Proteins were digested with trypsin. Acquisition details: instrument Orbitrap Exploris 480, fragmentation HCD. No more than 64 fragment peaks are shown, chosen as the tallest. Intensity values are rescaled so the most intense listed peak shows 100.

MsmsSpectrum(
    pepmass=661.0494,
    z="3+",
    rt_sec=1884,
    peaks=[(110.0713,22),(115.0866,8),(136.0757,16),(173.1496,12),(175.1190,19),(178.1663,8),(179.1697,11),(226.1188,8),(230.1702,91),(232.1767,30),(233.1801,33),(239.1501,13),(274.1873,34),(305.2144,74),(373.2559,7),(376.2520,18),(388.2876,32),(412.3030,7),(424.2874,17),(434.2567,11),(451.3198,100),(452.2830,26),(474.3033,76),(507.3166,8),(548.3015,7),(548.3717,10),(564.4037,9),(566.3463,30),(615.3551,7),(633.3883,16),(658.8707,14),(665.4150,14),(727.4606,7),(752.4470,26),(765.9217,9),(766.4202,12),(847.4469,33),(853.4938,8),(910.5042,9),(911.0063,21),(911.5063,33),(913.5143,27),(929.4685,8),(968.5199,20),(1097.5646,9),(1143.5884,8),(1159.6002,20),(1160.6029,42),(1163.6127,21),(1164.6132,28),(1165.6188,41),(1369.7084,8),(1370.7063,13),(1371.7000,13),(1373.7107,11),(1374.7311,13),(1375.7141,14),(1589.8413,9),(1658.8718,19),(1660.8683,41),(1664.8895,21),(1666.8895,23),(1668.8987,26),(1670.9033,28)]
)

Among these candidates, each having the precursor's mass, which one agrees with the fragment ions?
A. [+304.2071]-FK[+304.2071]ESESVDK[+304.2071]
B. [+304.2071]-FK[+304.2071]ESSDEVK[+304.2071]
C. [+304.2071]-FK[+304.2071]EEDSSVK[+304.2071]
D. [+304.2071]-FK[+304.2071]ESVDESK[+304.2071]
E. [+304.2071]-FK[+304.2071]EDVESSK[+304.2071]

[+304.2071]-FK[+304.2071]ESESVDK[+304.2071], candidate A. The b and y ions that match come to 11 for A, 6 for B, 6 for C, 6 for D and 7 for E.

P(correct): 99%
Matched peaks: {"y1": 451.3198, "cleaved tag": 305.2144, "y2": 566.3463, "y4": 752.4470, "b1": 452.2830, "y6": 968.5199, "a1": 424.2874, "b6++": 658.8707, "y3": 665.4150, "b8++ M+1": 766.4202, "b8++": 765.9217, "y7": 1097.5646, "b3++": 507.3166, "b5++": 615.3551}